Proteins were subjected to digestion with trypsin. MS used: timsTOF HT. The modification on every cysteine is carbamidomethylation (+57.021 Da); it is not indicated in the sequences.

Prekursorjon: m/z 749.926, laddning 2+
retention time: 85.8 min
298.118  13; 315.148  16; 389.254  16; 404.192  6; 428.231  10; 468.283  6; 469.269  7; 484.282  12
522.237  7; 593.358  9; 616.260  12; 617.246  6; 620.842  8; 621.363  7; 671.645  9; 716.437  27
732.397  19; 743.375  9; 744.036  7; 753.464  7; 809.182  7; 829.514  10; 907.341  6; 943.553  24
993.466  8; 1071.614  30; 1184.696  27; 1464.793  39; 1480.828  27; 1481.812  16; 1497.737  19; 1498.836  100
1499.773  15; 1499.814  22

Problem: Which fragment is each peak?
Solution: y3 389.254, y6 716.437, y7 829.514, y8 943.553, y9 1071.614, y10 1184.696, b2 315.148, b3 428.231, b2-NH3 298.118, precursor 1498.836

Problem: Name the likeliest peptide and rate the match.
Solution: WQLQNLDLVTIR [near certain, 99%]

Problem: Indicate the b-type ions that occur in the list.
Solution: b2 and b3.

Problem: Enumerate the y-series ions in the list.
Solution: y3, y6, y7, y8, y9 and y10.

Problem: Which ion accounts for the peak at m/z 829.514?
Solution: Identity of m/z 829.514: y7 - the last 7 residues (LDLVTIR), charge 1+.